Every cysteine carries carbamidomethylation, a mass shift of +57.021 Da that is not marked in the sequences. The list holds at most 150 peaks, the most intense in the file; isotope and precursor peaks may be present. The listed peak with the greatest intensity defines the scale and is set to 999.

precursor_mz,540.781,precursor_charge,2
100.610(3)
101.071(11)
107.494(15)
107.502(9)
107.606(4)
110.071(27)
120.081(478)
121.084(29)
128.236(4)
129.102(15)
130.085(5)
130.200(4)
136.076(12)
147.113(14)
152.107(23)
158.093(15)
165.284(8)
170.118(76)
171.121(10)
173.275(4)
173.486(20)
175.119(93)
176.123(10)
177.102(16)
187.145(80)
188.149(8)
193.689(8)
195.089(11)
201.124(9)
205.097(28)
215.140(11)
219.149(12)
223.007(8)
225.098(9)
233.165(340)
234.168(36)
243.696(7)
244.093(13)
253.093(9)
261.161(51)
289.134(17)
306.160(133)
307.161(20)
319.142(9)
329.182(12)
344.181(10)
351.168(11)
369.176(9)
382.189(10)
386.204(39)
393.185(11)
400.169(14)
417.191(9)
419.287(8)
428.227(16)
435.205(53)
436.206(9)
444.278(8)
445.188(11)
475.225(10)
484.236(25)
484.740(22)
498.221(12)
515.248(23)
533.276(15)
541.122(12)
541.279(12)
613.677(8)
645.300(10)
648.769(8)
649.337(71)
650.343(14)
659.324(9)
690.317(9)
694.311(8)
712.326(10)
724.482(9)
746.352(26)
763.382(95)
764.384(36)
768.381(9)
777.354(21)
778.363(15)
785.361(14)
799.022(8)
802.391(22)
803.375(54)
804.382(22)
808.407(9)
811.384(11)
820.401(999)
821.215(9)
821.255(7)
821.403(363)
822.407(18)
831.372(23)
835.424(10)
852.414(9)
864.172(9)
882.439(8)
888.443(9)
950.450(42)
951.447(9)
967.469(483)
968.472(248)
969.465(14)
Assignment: IFGNK[hydroxyisobutyryl]EMR (90%)
Molecular formula: C47H77N13O14S; Monoisotopic mass: 1079.5434 Da; Matched intensity: 83%; Cleavages seen: 7 of 7; Taxon: Mus musculus
Fragment matches: 820.401: y6, 967.469: y7, 120.081: F immonium, 821.403: y6 iso1, 233.165: a2, 968.472: y7 iso1, 306.160: y2, 763.382: y5, 175.119: y1, 649.337: y4, 803.375: y6-NH3, 435.205: y3, 261.161: b2, 950.450: y7-NH3, 386.204: GNK[hydroxyisobutyryl] internal, 764.384: y5 iso1, 234.168: a2 iso1, 121.084: F immonium iso1, 205.097: FG internal, 746.352: y5-NH3, 484.236: y7^2, 515.248: GNK[hydroxyisobutyryl]E internal, 802.391: y6-H2O, 804.382: y6-NH3 iso1, 484.740: y7^2 iso1, 307.161: y2 iso1, 822.407: y6 iso2, 289.134: y2-NH3, 177.102: FG-CO internal, 533.276: FGNK[hydroxyisobutyryl] internal, 158.093: y1-NH3, 650.343: y4 iso1, 329.182: NK[hydroxyisobutyryl] internal, 382.189: y5^2, 344.181: K[hydroxyisobutyryl]E internal, 176.123: y1 iso1, 475.225: K[hydroxyisobutyryl]EM internal, 951.447: y7-NH3 iso1, 417.191: y3-H2O, 436.206: y3 iso1, 319.142: FGN internal

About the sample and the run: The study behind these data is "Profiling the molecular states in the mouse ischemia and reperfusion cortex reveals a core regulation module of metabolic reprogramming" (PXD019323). organism=Mus musculus. Protease used: trypsin. These are HCD spectra acquired on Q Exactive Plus.